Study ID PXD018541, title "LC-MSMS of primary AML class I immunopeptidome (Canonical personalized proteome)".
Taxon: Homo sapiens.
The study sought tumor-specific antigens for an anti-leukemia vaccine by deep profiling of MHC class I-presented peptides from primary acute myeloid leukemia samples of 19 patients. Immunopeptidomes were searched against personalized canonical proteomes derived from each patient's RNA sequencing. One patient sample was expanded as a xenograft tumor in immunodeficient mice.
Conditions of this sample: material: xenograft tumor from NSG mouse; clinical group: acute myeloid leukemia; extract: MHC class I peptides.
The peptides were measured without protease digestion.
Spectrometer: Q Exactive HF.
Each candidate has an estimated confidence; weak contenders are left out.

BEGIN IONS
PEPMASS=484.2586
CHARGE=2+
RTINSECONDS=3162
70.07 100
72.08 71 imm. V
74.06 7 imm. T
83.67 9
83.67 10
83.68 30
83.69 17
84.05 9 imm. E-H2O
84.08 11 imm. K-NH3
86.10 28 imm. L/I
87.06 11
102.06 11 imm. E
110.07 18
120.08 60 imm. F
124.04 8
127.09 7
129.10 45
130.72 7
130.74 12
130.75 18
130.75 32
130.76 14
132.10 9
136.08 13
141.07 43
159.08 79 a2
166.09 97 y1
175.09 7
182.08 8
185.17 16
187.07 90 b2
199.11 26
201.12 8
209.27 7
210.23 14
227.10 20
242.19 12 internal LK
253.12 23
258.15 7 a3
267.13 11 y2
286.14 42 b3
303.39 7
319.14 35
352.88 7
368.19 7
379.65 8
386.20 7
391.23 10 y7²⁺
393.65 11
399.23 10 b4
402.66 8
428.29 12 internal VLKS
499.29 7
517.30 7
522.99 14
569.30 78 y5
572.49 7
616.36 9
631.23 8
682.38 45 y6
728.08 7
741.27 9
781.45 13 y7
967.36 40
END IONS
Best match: GEVLKSSTF - 50%; or GEVIKSSTF - 50%
Mass alone cannot separate the I and L versions.